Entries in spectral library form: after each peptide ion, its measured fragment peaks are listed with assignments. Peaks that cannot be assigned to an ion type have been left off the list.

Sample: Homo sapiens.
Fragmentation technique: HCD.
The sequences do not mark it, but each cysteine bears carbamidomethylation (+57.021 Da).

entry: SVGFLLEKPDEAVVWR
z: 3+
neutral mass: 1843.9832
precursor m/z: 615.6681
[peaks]
[102.055, 65] <Imm-E>
[120.081, 204] <Imm-F>
[143.118, 411] <internal AV-28>
[159.092, 26] <Imm-W>
[159.113, 999] <a2>
[171.113, 127] <internal AV>
[175.119, 57] <y1>
[177.102, 103] <internal GF-28>
[187.108, 305] <b2>
[199.181, 113] <internal LL-28>
[205.097, 120] <internal GF>
[215.139, 62] <internal LE-28>
[227.175, 79] <internal LL>
[243.134, 62] <internal LE>
[244.129, 129] <b3>
[261.159, 25] <internal FL>
[318.182, 137] <internal GFL>
[361.197, 35] <y2>
[460.264, 97] <y3>
[486.254, 35] <y8^2>
[550.299, 148] <y9^2>
[559.337, 37] <y4>
[630.375, 25] <y5>
[671.364, 116] <y11^2>
[727.903, 205] <y12^2>
[759.404, 91] <y6>
[801.432, 27] <y13^2>
[829.949, 412] <y14^2>
[971.495, 603] <y8>
[1099.592, 120] <y9>
[1228.620, 81] <y10>
Chance of being right: 0.99

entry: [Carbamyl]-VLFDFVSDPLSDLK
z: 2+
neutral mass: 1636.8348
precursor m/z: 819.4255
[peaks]
[120.081, 326] <Imm-F>
[129.102, 115] <y1-18>
[143.082, 464] <b1>
[147.113, 114] <y1>
[183.149, 91] <internal PL-28>
[211.144, 121] <internal PL>
[219.149, 62] <internal FV-28>
[228.170, 67] <a2>
[233.166, 148] <internal LF-28>
[235.108, 105] <internal FD-28>
[247.144, 36] <internal FV>
[256.166, 600] <b2>
[260.197, 164] <y2>
[261.160, 62] <internal LF>
[263.103, 196] <internal FD>
[298.176, 89] <internal PLS>
[326.172, 67] <internal DPL>
[362.170, 83] <internal DFV>
[375.224, 80] <y3>
[376.187, 550] <internal LFD>
[385.210, 64] <y7-18^2>
[410.172, 115] <internal FDF>
[413.204, 380] <internal SDPL>
[462.256, 208] <y4>
[518.260, 147] <b4>
[526.289, 68] <internal PLSDL>
[654.387, 113] <y6-18>
[672.393, 999] <y6>
[787.420, 132] <y7>
[874.452, 382] <y8>
[973.521, 255] <y9>
[1120.589, 152] <y10>
Chance of being right: 0.99

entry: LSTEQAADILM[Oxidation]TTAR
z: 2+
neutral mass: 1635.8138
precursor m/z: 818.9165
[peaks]
[143.083, 73] <internal AA>
[175.119, 102] <y1>
[201.124, 76] <b2>
[213.087, 87] <internal TE-18>
[231.097, 80] <internal TE>
[258.108, 106] <internal EQ>
[284.161, 189] <b3-18>
[448.250, 363] <y4>
[595.289, 438] <y5>
[644.370, 131] <y6-64>
[708.371, 544] <y6>
[757.458, 143] <y7-64>
[821.462, 479] <y7>
[936.485, 827] <y8>
[943.524, 441] <y9-64>
[1007.528, 999] <y9>
[1014.562, 378] <y10-64>
[1078.557, 807] <y10>
[1206.611, 445] <y11>
Chance of being right: 0.99

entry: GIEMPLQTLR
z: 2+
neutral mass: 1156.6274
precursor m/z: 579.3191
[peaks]
[143.118, 719] <a2>
[171.113, 442] <b2>
[175.119, 97] <y1>
[183.149, 78] <internal PL-28>
[211.144, 37] <internal PL>
[288.202, 24] <y2>
[300.155, 273] <b3>
[339.202, 81] <internal PLQ>
[355.715, 22] <y6-17^2>
[364.225, 130] <y6^2>
[389.250, 39] <y3>
[517.310, 150] <y4>
[630.390, 100] <y5>
[727.445, 999] <y6>
[858.488, 140] <y7>
[987.527, 115] <y8>
Chance of being right: 0.99